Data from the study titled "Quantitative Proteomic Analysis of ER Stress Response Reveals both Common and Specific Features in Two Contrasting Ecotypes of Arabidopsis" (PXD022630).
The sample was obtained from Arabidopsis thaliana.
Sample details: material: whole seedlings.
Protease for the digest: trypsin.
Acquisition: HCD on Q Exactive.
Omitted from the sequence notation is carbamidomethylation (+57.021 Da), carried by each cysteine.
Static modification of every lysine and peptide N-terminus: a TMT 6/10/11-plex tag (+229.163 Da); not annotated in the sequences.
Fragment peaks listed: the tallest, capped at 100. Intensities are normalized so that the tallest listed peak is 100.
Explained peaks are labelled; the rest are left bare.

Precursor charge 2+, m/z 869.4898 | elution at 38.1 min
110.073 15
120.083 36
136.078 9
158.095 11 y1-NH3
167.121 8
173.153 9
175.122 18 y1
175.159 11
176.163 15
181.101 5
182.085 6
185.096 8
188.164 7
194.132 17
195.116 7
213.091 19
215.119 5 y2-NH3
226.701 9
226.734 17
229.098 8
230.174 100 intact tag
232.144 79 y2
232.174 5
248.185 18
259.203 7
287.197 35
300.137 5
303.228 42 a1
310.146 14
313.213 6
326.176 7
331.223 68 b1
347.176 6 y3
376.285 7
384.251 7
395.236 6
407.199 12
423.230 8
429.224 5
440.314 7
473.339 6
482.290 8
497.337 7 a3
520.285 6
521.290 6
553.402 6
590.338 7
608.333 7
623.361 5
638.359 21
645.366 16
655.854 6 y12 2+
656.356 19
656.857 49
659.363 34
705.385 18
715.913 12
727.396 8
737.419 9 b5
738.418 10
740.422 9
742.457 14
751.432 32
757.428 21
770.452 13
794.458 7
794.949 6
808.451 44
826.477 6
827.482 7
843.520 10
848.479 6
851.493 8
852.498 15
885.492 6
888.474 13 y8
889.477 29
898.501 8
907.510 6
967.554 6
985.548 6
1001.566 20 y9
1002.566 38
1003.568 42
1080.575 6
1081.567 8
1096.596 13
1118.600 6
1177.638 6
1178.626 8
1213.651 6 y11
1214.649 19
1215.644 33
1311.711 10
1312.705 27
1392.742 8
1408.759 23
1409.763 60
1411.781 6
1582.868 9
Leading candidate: TPPPDLPSMLLDGR - 0.99
Modified residues: only the fixed ones | Chemical formula: C74[13C]4H129N18[15N]O23S | Precursor error: +18.2 ppm | Backbone bonds with an ion: 8 of 13 | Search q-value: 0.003 | Precursor neutral mass: 1736.965 Da | Stretches of unproven order: P4-D5, P7-L11